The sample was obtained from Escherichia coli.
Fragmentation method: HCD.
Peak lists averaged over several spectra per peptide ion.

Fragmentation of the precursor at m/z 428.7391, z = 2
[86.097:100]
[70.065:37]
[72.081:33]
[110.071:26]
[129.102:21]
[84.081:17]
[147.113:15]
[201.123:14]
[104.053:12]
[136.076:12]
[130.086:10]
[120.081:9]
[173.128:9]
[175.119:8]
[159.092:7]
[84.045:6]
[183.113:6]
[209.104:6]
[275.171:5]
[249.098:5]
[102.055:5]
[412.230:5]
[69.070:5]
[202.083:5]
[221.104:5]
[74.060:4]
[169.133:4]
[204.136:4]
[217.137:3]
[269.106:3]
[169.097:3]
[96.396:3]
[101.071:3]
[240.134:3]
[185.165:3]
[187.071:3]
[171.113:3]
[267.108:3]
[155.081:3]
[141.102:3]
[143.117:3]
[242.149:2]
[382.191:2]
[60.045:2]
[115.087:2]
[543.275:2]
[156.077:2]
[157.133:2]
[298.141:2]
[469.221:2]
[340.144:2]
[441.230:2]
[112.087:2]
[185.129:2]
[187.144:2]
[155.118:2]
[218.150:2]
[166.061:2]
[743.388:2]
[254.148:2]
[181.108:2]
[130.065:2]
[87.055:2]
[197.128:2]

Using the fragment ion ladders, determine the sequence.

The precursor, m/z 428.7391 with charge state 2+, has neutral mass 855.464 Da.

y ions in order from the C-terminus, measured from water plus a proton (19.018):
y1 147.113: +128.095 = K
y2 204.136: +57.023 = G
y3 275.171: +71.035 = A
y4 412.230: +137.059 = H
y5 543.275: +131.045 = M
y7 743.388: +200.113 = maybe L/I + S, or T + V; order not shown
From the final y ion to the full peptide (MH+): 113.08 = L/I

What the steps support is L(200.113 Da)MHAGK; they leave the rest open. Each L may be isoleucine.

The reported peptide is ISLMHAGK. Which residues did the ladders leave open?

- SL: calculated 200.116, observed 200.113
The peptide's calculated mass is 855.464 Da.

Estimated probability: 0.99
Interpreted peaks: 86.097 = imm(L/I); 110.071 = imm(H); 129.102 = y1-H2O; 84.081 = imm(K-NH3); 147.113 = y1; 201.123 = b2; 104.053 = imm(M); 130.086 = y1-NH3; 173.128 = a2; 183.113 = b2-H2O; 209.104 = internal HA; 275.171 = y3; 412.230 = y4; 204.136 = y2; 269.106 = internal MH; 382.191 = internal LMH; 60.045 = imm(S); 543.275 = y5; 469.221 = internal SLMH; 340.144 = internal MHA; 743.388 = y7; 181.108 = internal HA-CO